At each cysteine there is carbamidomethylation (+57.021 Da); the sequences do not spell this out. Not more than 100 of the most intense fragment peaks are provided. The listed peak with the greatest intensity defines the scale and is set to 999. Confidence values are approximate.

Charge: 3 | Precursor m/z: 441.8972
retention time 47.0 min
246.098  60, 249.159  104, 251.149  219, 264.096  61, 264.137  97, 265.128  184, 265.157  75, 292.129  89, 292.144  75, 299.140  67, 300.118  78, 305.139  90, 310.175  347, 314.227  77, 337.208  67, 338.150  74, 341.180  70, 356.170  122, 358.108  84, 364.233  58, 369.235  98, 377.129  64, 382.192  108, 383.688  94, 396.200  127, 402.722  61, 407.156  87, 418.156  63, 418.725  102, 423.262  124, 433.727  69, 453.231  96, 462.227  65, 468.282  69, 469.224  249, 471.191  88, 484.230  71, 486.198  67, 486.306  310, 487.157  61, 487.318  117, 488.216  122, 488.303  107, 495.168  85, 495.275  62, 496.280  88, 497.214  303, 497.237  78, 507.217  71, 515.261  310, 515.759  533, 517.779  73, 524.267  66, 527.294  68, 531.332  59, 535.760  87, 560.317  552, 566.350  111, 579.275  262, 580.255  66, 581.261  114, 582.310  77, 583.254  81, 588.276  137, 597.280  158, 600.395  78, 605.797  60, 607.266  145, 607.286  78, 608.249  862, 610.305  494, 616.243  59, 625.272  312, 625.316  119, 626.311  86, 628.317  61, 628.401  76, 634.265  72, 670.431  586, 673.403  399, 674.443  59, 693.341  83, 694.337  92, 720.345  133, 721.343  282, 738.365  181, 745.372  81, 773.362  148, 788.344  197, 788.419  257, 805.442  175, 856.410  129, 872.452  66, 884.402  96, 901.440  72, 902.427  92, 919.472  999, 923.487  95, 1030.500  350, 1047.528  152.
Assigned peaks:
310.175,y2+
423.262,y3+
560.317,y4+
673.403,y5+
337.208,y5++
402.722,y6++
919.472,y7+
1047.528,y8+
524.267,y8++
605.797,y9++
1030.500,y8-NH3+
515.261,y8-H2O++
515.759,y8-NH3++
597.280,y9-NH3++
884.402,b7-NH3+
249.159,a2+
364.233,internal-LHI
382.192,internal-MLH
407.156,internal-YQD
488.216,internal-QDML
495.275,internal-MLHI
497.214,internal-DMLH
527.294,internal-LHIY
What it could be:
- IYQDMLHIYK (0.99)
Modified residues: none; Molecular formula: C62H94N14O16S; Mass error: +0.4 ppm; Bonds covered: 8 of 9; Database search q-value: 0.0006; Observed mass: 1322.670 Da

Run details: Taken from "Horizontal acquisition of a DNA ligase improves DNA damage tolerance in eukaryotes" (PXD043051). Species sampled: Adineta vaga. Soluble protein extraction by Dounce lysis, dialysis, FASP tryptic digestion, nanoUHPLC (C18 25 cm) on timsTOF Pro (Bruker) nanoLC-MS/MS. Conditions of this sample: material: whole animal soluble protein extract. Protease for the digest: trypsin. Which instrument? timsTOF Pro.